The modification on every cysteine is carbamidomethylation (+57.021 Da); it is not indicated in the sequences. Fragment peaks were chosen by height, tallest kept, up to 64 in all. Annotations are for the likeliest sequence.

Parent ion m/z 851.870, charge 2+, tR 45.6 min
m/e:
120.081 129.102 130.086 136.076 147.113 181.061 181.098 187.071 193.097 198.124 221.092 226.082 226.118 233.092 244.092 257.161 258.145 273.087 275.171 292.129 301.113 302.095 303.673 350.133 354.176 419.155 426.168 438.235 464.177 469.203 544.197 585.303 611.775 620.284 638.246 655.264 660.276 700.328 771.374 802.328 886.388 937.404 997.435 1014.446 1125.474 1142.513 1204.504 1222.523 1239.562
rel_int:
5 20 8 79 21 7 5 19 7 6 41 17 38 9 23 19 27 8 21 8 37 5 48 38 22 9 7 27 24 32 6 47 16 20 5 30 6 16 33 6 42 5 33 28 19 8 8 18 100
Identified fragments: 1239.562 is y10, 136.076 is Y immonium, 585.303 is y4, 886.388 is y7, 221.092 is b2, 226.118 is internal-PQ, 350.133 is b3, 301.113 is internal-GEN, 997.435 is y8-17, 771.374 is y6, 469.203 is internal-ENPQ, 655.264 is internal-PQQDAD, 1014.446 is y8, 438.235 is y3, 258.145 is y2-17, 464.177 is b4, 244.092 is internal-EN, 354.176 is internal-PQQ, 275.171 is y2, 147.113 is y1, 620.284 is y10^2+, 129.102 is y1-18, 257.161 is y2-18, 187.071 is internal-GE, 1125.474 is y9-17, 1222.523 is y10-17, 226.082 is internal-EN-18, 611.775 is y10-17^2+, 700.328 is y5, 1142.513 is y9, 130.086 is y1-17, 292.129 is internal-YQ, 193.097 is a2, 426.168 is internal-DFY, 544.197 is b5-17, 198.124 is internal-PQ-28, 120.081 is F immonium
Candidates, best first:
1. YGENPQQDADFYQK: 99%
Modifications: none | Molecular formula: C75H103N19O27 | Monoisotopic mass: 1701.7271 Da | Explained intensity: 89% | Bond coverage: 12 of 13 | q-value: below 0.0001 | Species: Streptococcus mutans | Precursor neutral mass: 1701.725 Da | Order not fixed by the main ion series: Y1-G2

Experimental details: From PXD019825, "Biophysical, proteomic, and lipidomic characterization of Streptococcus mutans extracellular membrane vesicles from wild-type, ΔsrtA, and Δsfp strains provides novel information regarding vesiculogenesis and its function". Origin (species): Streptococcus mutans serotype C. The sample: material: cytoplasmic membrane; medium: Terleckyj defined medium; genotype: wild type. The proteins had been digested by trypsin. Acquisition instrument: Q Exactive HF.